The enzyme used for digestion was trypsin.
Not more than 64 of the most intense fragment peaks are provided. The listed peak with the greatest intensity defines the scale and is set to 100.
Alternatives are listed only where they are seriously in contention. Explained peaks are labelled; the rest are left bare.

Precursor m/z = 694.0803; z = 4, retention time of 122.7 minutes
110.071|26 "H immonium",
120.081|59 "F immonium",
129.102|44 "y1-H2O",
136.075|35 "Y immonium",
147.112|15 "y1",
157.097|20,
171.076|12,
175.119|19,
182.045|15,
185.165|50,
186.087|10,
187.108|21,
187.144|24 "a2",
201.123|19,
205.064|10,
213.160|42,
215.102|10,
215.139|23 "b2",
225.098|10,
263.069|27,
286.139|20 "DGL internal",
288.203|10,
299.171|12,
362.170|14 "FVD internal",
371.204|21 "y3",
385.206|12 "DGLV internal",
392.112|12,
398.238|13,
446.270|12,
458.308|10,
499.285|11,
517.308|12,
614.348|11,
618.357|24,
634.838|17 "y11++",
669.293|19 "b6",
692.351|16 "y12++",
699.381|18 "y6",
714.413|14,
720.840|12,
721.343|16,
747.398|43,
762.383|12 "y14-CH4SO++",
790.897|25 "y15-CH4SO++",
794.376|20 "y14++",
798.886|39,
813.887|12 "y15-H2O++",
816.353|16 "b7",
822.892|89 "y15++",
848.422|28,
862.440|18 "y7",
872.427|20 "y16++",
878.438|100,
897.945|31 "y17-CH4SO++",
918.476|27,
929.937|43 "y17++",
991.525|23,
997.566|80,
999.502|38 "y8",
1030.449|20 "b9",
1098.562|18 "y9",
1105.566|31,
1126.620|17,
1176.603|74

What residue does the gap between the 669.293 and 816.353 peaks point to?
Here the gap is 147.060, a match for phenylalanine (F) with its residue mass of 147.068.

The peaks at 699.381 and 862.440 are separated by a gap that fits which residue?
The residue mass of tyrosine (Y) is 163.063, which matches the gap of 163.059.

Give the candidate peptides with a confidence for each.
- ITSYGM(ox)FVDVGGM(ox)DGLVHYSQISHK | almost certain

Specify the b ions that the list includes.
b2, b6, b7 and b9.

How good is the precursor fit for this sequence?
We calculate m/z 694.0795, so the error is +1.2 ppm.

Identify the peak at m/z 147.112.
m/z 147.112 is labelled y1, which refers to the last residue (K), charge 1+.